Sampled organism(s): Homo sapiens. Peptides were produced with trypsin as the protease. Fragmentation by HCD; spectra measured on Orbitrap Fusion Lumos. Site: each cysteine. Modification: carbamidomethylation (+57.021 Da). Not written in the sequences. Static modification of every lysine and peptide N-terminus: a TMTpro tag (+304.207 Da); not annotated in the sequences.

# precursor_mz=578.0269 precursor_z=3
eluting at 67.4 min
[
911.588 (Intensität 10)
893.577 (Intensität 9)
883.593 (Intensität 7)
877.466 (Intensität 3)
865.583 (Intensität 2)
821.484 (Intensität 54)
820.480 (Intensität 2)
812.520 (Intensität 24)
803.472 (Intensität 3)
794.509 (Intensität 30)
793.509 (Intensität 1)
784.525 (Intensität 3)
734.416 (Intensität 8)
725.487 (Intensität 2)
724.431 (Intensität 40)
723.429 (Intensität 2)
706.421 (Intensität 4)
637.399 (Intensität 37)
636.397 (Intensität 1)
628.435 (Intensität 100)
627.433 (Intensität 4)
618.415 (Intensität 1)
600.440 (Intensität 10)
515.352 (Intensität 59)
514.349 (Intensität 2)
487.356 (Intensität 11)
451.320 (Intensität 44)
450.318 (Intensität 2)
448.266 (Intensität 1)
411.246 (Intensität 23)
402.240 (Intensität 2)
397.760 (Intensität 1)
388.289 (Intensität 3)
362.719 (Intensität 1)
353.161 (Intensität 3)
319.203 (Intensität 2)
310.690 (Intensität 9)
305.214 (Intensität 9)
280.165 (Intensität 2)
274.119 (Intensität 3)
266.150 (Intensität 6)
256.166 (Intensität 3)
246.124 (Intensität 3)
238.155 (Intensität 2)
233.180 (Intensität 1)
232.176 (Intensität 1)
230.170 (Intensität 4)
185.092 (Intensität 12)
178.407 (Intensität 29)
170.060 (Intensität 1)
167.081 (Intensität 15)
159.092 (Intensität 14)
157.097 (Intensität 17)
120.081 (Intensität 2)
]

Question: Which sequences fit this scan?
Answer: PILPSVPSWK
Confidence: firm, 99%

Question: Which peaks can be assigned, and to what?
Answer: y1+ +K (451.320); y2+ +W (637.399); y2++ (319.203); y3+ +S (724.431); y3++ (362.719); y4+ +P (821.484); y4++ (411.246); b2+ +PI (515.352); b3+ +L (628.435); b4+ +P (725.487); b5+ +S (812.520); b6+ +V (911.588); y2-NH3++ (310.690); y3-H2O+ (706.421); y4-H2O+ (803.472); y4-H2O++ (402.240); b5-H2O+ (794.509); b6-H2O+ (893.577); a2+ (487.356); a3+ (600.440); a5+ (784.525); a6+ (883.593); int PS-CO (157.097); int PS-H2O (167.081); int PS (185.092); int SW-CO (246.124); int SW (274.119); immonium W (159.092); tag ion (305.214)